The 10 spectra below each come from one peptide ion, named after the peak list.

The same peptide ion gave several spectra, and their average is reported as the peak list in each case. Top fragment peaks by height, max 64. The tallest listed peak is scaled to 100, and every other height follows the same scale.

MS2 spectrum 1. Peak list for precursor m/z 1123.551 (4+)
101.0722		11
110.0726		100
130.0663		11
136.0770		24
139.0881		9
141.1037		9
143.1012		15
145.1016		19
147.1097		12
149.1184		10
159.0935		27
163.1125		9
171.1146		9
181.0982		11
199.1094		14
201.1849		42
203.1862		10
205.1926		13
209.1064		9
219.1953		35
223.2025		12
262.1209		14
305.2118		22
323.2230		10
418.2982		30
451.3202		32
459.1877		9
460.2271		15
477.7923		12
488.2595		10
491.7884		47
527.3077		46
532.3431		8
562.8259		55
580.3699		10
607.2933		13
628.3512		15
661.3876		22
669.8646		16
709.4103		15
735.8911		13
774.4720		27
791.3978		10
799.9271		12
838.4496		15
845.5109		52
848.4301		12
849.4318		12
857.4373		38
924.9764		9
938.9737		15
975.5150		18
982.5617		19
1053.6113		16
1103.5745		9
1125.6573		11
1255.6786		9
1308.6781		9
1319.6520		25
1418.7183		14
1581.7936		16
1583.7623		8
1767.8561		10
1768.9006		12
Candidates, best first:
1) [+304.2054]-INELAHAAMTNQDYPTFNFLQWYVSEQHEEEK[+304.2054]	0.99
Annotation:
101.0722  imm. Q
110.0726  imm. H
136.0770  imm. Y
159.0935  imm. W
171.1146  int(PT-CO)
181.0982  int(PT-H2O)
199.1094  int(PT)
209.1064  int(AH)
262.1209  int(FN)
305.2118  whole tag
418.2982  b1+
451.3202  y1+
459.1877  int(TNQD)
460.2271  int(PTFN)
488.2595  y5++
491.7884  b6++
527.3077  b7++
532.3431  b2+
562.8259  b8++
580.3699  y2+
607.2933  int(PTFNF)
628.3512  b9++
661.3876  b3+
669.8646  b10-H2O++
709.4103  y3+
735.8911  b11++
774.4720  b4+
791.3978  y10++
799.9271  b12++
838.4496  y4+
845.5109  b5+
848.4301  b13-H2O++
857.4373  b13++
938.9737  b14++
975.5150  y5+
982.5617  b6+
1053.6113  b7+
1103.5745  y6+
1255.6786  b9+
1319.6520  y8+
1418.7183  y9+
1581.7936  y10+
1767.8561  y11+

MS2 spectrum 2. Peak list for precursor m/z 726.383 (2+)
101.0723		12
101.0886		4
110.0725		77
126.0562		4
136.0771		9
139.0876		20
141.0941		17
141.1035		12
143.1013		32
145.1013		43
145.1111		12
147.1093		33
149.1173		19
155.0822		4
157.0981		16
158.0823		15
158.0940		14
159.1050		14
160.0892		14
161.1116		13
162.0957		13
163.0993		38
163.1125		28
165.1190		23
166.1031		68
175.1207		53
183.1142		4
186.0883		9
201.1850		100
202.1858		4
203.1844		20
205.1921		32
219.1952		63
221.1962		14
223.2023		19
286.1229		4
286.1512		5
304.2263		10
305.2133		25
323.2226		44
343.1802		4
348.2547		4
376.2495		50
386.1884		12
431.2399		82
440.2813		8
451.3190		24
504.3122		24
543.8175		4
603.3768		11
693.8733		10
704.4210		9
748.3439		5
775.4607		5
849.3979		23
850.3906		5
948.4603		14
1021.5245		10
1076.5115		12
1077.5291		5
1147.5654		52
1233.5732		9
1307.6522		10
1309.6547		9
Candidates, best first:
1) [+304.2054]-AQVTAMDAGQR	0.99
Annotation:
101.0723  imm. Q
158.0940  y1-NH3+
175.1207  y1+
286.1512  y2-NH3+
305.2133  whole tag
343.1802  y3-NH3+
348.2547  a1+
376.2495  b1+
431.2399  y4+
504.3122  b2+
603.3768  b3+
704.4210  b4+
748.3439  y7+
775.4607  b5+
849.3979  y8+
850.3906  y8+ isotope
948.4603  y9+
1021.5245  b7+
1076.5115  y10+
1077.5291  y10+ isotope

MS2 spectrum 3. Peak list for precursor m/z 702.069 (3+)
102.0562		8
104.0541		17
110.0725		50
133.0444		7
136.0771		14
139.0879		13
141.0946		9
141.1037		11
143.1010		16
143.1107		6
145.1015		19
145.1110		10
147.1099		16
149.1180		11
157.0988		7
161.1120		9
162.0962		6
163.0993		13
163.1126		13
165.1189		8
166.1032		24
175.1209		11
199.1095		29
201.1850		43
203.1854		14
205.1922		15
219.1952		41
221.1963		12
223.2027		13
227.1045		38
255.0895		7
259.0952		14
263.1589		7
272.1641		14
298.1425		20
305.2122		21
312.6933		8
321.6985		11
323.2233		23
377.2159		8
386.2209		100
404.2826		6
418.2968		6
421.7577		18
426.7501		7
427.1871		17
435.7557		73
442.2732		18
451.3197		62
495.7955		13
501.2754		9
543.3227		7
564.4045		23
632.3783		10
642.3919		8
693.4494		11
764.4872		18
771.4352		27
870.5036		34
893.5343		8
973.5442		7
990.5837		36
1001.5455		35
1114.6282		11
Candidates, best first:
1) [+304.2054]-HTVEVMIPEAEIK[+304.2054]	0.99
Annotation:
102.0562  imm. E
104.0541  imm. M
110.0725  imm. H
199.1095  int(PE-CO)
227.1045  int(PE)
263.1589  b2-H2O++
272.1641  b2++
298.1425  int(PEA)
305.2122  whole tag
312.6933  b3-H2O++
321.6985  b3++
377.2159  b4-H2O++
386.2209  b4++
426.7501  b5-H2O++
427.1871  int(PEAE)
435.7557  b5++
442.2732  b1+
451.3197  y1+
495.7955  y6++
501.2754  b6++
543.3227  b2+
564.4045  y2+
642.3919  b3+
693.4494  y3+
764.4872  y4+
771.4352  b4+
870.5036  b5+
893.5343  y5+
973.5442  a6+
990.5837  y6+
1001.5455  b6+
1114.6282  b7+

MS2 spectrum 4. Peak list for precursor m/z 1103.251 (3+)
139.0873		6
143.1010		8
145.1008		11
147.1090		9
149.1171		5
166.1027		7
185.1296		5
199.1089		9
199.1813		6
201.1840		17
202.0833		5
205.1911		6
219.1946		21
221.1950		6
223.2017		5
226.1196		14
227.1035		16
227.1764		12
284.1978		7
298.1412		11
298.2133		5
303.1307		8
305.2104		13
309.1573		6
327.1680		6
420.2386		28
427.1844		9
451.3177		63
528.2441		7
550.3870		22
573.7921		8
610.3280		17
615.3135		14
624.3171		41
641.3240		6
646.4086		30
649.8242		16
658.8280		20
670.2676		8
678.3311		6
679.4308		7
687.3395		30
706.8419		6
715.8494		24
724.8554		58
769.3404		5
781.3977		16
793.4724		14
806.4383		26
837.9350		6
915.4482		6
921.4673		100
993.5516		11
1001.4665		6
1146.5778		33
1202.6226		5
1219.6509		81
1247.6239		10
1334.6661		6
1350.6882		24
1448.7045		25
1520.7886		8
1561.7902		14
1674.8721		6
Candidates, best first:
1) [+304.2054]-DLLC[+57.0215]DPQTSGGLLLAVMPEAENEVK[+304.2054]	0.99
Annotation:
185.1296  int(LA)
199.1089  int(PE-CO)
199.1813  int(LL-CO)
202.0833  int(SGG)
226.1196  int(PQ)
227.1035  int(PE)
227.1764  int(LL)
284.1978  int(GLL)
298.1412  int(PEA)
298.2133  int(LLA)
303.1307  int(TSGG)
305.2104  whole tag
309.1573  int(PQT-H2O)
327.1680  int(PQT)
420.2386  b1+
427.1844  int(PEAE)
451.3177  y1+
528.2441  int(PQTSGG)
550.3870  y2+
610.3280  y8++
646.4086  b3+
670.2676  int(PEAENE)
679.4308  y3+
793.4724  y4+
806.4383  b4+
921.4673  b5+
993.5516  y6+
1146.5778  b7+
1202.6226  y8-NH3+
1219.6509  y8+
1247.6239  b8+
1334.6661  b9+
1350.6882  y9+
1448.7045  b11+
1520.7886  y11+
1561.7902  b12+
1674.8721  b13+

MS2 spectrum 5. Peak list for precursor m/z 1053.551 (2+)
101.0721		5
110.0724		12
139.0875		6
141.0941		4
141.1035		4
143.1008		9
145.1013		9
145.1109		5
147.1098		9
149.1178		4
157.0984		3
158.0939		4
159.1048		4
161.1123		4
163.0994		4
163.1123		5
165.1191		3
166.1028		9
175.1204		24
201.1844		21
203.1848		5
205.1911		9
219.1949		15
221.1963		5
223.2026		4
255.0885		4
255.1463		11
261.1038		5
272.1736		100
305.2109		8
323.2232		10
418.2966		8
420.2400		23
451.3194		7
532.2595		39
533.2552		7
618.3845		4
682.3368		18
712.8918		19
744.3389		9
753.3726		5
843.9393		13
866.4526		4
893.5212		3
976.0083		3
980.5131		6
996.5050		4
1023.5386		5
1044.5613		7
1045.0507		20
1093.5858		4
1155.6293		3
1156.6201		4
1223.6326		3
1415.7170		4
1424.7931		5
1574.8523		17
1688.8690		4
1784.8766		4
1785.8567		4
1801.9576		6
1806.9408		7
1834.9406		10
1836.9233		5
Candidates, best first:
1) [+304.2054]-DFDALNILRPDMEPR	0.99
Annotation:
158.0939  y1-NH3+
175.1204  y1+
255.1463  y2-NH3+
272.1736  y2+
305.2109  whole tag
420.2400  b1+
532.2595  y4+
533.2552  y4+ isotope
682.3368  b3+
712.8918  y12++
744.3389  y6+
753.3726  b4+
843.9393  y14++
866.4526  b5+
980.5131  b6+
996.5050  y8-NH3+
1044.5613  precursor-H2O++
1045.0507  precursor-NH3++
1093.5858  b7+
1223.6326  y10-NH3+
1424.7931  y12+
1574.8523  b11+
1688.8690  b12-NH3+
1806.9408  a13+
1834.9406  b13+

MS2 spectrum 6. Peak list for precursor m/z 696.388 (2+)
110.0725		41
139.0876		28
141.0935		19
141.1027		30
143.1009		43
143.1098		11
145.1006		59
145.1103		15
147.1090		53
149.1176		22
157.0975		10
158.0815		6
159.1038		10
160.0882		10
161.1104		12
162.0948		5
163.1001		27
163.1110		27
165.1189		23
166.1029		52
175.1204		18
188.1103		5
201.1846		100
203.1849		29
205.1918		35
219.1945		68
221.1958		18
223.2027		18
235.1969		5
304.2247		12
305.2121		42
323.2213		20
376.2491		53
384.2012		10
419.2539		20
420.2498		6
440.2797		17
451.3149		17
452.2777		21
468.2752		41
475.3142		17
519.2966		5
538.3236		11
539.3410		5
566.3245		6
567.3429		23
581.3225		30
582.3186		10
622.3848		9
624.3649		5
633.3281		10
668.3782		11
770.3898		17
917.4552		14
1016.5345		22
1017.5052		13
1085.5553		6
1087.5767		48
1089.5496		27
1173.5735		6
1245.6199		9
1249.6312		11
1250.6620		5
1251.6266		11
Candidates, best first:
1) [+304.2054]-AVFHVQSSGR	0.90
Annotation:
110.0725  imm. H
175.1204  y1+
305.2121  whole tag
376.2491  b1+
475.3142  b2+
622.3848  b3+
633.3281  y6+
770.3898  y7+
917.4552  y8+
1016.5345  y9+

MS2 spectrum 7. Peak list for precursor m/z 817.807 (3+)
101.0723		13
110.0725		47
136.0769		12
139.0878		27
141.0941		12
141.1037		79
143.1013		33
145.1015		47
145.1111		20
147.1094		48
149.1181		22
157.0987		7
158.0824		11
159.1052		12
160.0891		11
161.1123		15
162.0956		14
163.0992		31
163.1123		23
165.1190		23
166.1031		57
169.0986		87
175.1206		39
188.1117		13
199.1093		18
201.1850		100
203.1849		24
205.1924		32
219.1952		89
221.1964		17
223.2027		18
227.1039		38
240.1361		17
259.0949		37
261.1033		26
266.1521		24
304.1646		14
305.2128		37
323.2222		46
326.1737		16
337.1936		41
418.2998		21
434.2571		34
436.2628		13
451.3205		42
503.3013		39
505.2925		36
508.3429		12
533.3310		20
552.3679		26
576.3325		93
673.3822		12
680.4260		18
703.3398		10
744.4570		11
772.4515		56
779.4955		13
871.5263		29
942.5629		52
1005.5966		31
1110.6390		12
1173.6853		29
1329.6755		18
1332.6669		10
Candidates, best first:
1) [+304.2054]-EAAPVVAPAPAPAPEVQTK[+304.2054]	0.99
Annotation:
101.0723  imm. Q
240.1361  int(AAP)
266.1521  int(PAP)
305.2128  whole tag
326.1737  int(PEV)
337.1936  int(APAP)
434.2571  b1+
451.3205  y1+
503.3013  y6++
505.2925  b2+
552.3679  y2+
576.3325  b3+
673.3822  b4+
680.4260  y3+
744.4570  a5+
772.4515  b5+
779.4955  y4+
871.5263  b6+
942.5629  b7+
1005.5966  y6+
1110.6390  b9+
1173.6853  y8+

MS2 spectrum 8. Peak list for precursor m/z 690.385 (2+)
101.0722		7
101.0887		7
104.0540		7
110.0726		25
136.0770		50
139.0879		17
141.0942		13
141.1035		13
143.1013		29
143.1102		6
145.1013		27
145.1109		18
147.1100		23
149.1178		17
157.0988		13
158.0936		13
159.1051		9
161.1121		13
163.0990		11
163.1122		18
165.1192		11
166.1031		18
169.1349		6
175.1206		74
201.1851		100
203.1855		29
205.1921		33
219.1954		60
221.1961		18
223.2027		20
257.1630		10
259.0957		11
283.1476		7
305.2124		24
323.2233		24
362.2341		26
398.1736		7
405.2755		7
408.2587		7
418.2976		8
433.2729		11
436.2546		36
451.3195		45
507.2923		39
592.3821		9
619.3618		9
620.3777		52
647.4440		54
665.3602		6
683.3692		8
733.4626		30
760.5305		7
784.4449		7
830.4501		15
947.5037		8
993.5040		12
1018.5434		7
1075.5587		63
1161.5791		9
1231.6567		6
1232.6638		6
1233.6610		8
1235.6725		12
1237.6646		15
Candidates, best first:
1) [+304.2054]-GAYSFYIVR	0.99
Annotation:
136.0770  imm. Y
158.0936  y1-NH3+
175.1206  y1+
257.1630  y2-NH3+
305.2124  whole tag
362.2341  b1+
405.2755  a2+
433.2729  b2+
665.3602  b4-H2O+
683.3692  b4+
784.4449  y6+
830.4501  b5+
947.5037  y7+
993.5040  b6+
1018.5434  y8+

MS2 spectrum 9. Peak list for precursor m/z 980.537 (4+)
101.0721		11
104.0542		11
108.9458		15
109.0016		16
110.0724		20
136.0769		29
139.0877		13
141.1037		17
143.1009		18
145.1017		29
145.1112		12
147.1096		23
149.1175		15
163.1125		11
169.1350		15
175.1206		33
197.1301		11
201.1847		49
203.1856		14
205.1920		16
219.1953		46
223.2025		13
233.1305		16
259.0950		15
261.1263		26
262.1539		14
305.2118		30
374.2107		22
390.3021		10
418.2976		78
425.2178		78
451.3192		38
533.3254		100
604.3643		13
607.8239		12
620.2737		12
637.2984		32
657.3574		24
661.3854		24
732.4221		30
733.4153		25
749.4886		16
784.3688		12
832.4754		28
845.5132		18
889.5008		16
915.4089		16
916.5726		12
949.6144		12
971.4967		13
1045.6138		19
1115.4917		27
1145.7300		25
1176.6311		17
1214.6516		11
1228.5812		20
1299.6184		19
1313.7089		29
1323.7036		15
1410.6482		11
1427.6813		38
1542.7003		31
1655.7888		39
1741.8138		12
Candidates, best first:
1) [+304.2054]-GIEEVGPNNVPYIVATITSN[+0.9840]SAGGQPVSLANLK[+304.2054]	0.90
Annotation:
101.0721  imm. Q
136.0769  imm. Y
305.2118  whole tag
451.3192  y1+
604.3643  b3+
733.4153  b4+
749.4886  y4+
832.4754  b5+
889.5008  b6+
949.6144  y6+
1145.7300  y8+
1214.6516  b9+
1313.7089  b10+

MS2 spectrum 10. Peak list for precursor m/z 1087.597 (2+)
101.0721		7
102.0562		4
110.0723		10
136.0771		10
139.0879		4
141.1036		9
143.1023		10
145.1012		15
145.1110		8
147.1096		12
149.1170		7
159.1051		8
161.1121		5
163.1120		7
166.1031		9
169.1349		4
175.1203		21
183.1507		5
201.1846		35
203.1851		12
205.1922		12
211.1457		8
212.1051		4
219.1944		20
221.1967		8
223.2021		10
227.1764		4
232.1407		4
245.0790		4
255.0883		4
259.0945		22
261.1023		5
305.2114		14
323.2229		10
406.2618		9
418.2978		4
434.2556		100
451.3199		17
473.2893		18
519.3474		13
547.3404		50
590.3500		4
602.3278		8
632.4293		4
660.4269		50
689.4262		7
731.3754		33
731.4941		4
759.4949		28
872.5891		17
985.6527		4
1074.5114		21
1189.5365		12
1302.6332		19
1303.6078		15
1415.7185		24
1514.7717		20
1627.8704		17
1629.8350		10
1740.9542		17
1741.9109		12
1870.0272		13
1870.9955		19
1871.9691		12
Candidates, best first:
1) [+304.2054]-EILVIIDEVDEEGAIGR	0.99
Annotation:
102.0562  imm. E
175.1203  y1+
227.1764  int(IL)
232.1407  y2+
245.0790  int(DE)
259.0945  int(EE)
305.2114  whole tag
406.2618  a1+
434.2556  b1+
473.2893  y5+
519.3474  a2+
547.3404  b2+
602.3278  y6+
632.4293  a3+
660.4269  b3+
731.3754  y7+
731.4941  a4+
759.4949  b4+
872.5891  b5+
985.6527  b6+
1074.5114  y10+
1189.5365  y11+
1302.6332  y12+
1415.7185  y13+
1514.7717  y14+
1627.8704  y15+
1740.9542  y16+

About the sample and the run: The sample derives from Escherichia coli. The data were collected using HCD fragmentation.